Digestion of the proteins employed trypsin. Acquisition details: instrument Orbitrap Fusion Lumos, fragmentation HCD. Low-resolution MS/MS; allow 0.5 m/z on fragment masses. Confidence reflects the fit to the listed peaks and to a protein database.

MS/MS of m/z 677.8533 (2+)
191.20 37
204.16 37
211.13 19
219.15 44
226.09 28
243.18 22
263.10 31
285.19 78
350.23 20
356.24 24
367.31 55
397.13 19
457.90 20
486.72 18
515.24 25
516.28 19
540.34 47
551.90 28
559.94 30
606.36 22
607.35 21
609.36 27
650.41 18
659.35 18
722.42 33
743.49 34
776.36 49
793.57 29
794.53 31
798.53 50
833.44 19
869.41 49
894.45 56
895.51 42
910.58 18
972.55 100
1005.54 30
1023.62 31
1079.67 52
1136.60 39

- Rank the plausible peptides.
  FANQTALELYGK [0.99]

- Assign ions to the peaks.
  a2 191.20
y2 204.16
b2 219.15
y3-NH3 350.23
y3 367.31
y7++ 397.13
y5 609.36
y6 722.42
y7 793.57
y8 894.45
y10 1136.60

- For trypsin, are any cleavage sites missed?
  It has none.